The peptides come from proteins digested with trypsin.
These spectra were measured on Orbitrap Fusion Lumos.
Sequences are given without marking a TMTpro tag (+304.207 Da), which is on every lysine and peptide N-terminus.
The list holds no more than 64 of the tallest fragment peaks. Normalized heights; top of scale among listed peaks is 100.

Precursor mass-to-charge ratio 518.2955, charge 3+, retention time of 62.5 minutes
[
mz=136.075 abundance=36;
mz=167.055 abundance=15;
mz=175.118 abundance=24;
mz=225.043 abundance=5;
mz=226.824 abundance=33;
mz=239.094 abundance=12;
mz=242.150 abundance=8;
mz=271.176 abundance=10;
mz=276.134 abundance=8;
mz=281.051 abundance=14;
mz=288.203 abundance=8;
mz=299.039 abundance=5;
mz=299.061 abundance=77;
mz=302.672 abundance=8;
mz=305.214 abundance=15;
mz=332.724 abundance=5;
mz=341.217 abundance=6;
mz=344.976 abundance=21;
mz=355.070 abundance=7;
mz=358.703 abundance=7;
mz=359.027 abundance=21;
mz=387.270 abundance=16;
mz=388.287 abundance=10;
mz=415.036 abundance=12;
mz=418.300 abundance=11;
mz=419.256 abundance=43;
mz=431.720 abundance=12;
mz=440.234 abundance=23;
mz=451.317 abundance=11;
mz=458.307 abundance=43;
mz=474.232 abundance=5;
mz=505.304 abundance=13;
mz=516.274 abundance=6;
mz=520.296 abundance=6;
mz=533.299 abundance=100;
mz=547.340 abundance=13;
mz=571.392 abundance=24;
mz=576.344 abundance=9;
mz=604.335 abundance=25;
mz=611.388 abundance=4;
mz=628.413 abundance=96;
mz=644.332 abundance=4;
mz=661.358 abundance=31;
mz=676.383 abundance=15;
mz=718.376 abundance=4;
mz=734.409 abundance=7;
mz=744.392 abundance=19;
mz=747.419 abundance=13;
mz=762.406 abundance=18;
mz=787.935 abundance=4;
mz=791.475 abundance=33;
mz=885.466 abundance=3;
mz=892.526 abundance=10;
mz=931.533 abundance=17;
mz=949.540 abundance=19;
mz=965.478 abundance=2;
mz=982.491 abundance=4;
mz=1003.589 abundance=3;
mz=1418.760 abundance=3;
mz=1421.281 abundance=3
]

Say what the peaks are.
175.118 y1
288.203 y2
387.270 y3
458.307 y4
571.392 y5
628.413 y6
791.475 y7
892.526 y8
949.540 y9
419.256 b1
533.299 b2
604.335 b3
661.358 b4
762.406 b5
982.491 b7
271.176 y2-NH3
611.388 y6-NH3
931.533 y9-H2O
516.274 b2-NH3
644.332 b4-NH3
744.392 b5-H2O
505.304 a2
576.344 a3
734.409 a5
242.150 int(GLA)
341.217 int(GLAV)
136.075 imm(Y)
305.214 intact tag

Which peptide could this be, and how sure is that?
NNAGTYGLAVIR
Match confidence: near certain

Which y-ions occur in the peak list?
y1, y2, y3, y4, y5, y6, y7, y8 and y9.

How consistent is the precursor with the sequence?
Expected m/z 518.2971; deviation -3.0 ppm.

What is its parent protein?
Putative glutamate--cysteine ligase (gshA, Q6MH05), residues 271 to 282.

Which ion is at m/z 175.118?
m/z 175.118 is due to y1, that is, the last residue (R), charge 1+.